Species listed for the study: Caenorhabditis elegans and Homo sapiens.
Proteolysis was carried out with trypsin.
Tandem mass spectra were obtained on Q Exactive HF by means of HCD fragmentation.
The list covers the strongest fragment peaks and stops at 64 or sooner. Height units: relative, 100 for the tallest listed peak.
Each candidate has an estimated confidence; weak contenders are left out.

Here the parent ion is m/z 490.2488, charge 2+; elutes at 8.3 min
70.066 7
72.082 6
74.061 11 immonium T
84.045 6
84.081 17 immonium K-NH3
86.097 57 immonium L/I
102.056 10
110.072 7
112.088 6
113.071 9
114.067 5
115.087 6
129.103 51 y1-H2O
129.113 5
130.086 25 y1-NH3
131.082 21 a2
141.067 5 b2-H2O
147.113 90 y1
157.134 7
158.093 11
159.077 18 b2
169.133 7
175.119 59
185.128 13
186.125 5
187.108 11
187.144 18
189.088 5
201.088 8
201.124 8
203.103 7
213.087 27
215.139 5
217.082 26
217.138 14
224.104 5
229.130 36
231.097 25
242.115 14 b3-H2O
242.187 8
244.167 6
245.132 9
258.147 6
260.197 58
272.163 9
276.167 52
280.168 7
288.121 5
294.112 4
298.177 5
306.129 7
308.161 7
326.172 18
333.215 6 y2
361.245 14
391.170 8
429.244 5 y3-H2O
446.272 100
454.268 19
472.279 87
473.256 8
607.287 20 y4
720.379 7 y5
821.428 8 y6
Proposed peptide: GTTIC(cam)NK(cm)K, probability 75%
Observed mass: 978.483 Da